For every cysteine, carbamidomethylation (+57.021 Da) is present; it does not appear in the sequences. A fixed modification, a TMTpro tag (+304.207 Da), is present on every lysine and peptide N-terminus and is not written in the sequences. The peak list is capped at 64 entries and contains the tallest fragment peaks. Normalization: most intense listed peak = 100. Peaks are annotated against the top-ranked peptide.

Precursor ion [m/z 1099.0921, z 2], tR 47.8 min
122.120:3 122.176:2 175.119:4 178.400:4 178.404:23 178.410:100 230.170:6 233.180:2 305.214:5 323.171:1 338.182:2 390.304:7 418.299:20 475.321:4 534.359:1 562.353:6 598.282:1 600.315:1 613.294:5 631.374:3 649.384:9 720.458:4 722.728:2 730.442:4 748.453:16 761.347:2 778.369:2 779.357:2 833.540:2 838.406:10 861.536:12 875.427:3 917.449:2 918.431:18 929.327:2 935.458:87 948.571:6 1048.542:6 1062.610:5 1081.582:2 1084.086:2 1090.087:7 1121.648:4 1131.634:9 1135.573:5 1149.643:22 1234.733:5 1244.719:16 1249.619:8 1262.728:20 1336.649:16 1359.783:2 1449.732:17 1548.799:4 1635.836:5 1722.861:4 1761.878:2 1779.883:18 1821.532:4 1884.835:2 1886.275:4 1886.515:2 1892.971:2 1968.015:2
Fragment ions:
m/z 175.119: y1 +R
m/z 338.182: y2 +Y
m/z 613.294: y5 +SST
m/z 838.406: y7 +PQ
m/z 935.458: y8 +P
m/z 1048.542: y9 +I
m/z 1135.573: y10 +S
m/z 1249.619: y11 +N
m/z 1336.649: y12 +S
m/z 1449.732: y13 +L
m/z 1548.799: y14 +V
m/z 1635.836: y15 +S
m/z 1722.861: y16 +S
m/z 1779.883: y17 +G
m/z 418.299: b1 +L
m/z 475.321: b2 +G
m/z 562.353: b3 +S
m/z 649.384: b4 +S
m/z 748.453: b5 +V
m/z 861.536: b6 +L
m/z 948.571: b7 +S
m/z 1062.610: b8 +N
m/z 1149.643: b9 +S
m/z 1262.728: b10 +I
m/z 1359.783: b11 +P
m/z 917.449: y8-H2O
m/z 918.431: y8-NH3
m/z 1761.878: y17-H2O
m/z 631.374: b4-H2O
m/z 730.442: b5-H2O
m/z 1131.634: b9-H2O
m/z 1244.719: b10-H2O
m/z 390.304: a1
m/z 534.359: a3
m/z 720.458: a5
m/z 833.540: a6
m/z 1121.648: a9
m/z 1234.733: a10
m/z 1090.087: p-H2O(2+)
m/z 323.171: int(PPQ)
m/z 598.282: int(PPQSST)
m/z 305.214: intact tag
First choice: LGSSVLSNSIPPQSSTYR [high]
PTMs: only the fixed ones | Formula: C89[13C]7H158N24[15N]2O32 | Theoretical neutral mass: 2196.1711 Da | Intensity explained: 70% | Backbone bonds with an ion: 14 of 17

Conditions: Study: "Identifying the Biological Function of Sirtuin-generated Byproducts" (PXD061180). The biological material was derived from Homo sapiens. Conditions of this sample: strain: HCT116; material: cell lysate; extract: soluble fraction after 48-58 °C heat gradient; multiplexed treatments: water control, O-acetyl-ADP-ribose, ADP-ribose, nicotinamide, NAD, AMP (1 mM each). Enzyme used for proteolysis: trypsin. Instrument: Orbitrap Fusion Lumos, HCD.